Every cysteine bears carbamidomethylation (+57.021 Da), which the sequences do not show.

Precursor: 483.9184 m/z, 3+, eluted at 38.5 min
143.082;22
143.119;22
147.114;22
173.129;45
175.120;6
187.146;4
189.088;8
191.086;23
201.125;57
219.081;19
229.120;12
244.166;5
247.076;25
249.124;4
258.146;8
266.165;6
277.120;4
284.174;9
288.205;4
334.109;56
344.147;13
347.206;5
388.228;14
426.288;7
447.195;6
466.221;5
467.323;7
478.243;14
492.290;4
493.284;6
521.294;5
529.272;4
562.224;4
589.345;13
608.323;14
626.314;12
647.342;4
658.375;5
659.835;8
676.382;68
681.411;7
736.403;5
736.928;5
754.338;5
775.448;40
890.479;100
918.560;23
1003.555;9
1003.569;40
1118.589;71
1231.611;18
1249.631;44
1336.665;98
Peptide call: LSMDIDVSYK[+14.0157]HK
ID confidence: 90%
Modified residues: methylation on K10 | Formula: C64H104N16O20S | Precursor error: +0.0 ppm | Cleavages seen: 11 of 11 | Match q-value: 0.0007 | Source protein: Complement C5 (C5, P01031) | Location: 1309-1320 | Observed mass: 1448.733 Da
Ions assigned:
143.082;22 [n/a]
143.119;22 [n/a]
147.114;22 [y1]
173.129;45 [a2]
175.120;6 [n/a]
187.146;4 [n/a]
189.088;8 [n/a]
191.086;23 [int SM-CO]
201.125;57 [b2]
219.081;19 [int SM]
229.120;12 [int DI]
244.166;5 [n/a]
247.076;25 [int MD]
249.124;4 [n/a]
258.146;8 [n/a]
266.165;6 [y2-H2O]
277.120;4 [n/a]
284.174;9 [y2]
288.205;4 [n/a]
334.109;56 [int SMD]
344.147;13 [int DID]
347.206;5 [n/a]
388.228;14 [y6++]
426.288;7 [y3]
447.195;6 [b4]
466.221;5 [n/a]
467.323;7 [n/a]
478.243;14 [prec-NH3+++]
492.290;4 [n/a]
493.284;6 [y8-H2O++]
521.294;5 [n/a]
529.272;4 [n/a]
562.224;4 [n/a]
589.345;13 [y4]
608.323;14 [n/a]
626.314;12 [n/a]
647.342;4 [n/a]
658.375;5 [y5-H2O]
659.835;8 [y11-H2O++]
676.382;68 [y5]
681.411;7 [n/a]
736.403;5 [n/a]
736.928;5 [n/a]
754.338;5 [n/a]
775.448;40 [y6]
890.479;100 [y7]
918.560;23 [n/a]
1003.555;9 [y8]
1003.569;40 [n/a]
1118.589;71 [y9]
1231.611;18 [y10-H2O]
1249.631;44 [y10]
1336.665;98 [y11]

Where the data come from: The analysed material came from Homo sapiens. Conditions of this sample: material: laser-microdissected glomeruli (FFPE kidney biopsy); clinical group: dense deposit disease. The digesting enzyme was trypsin.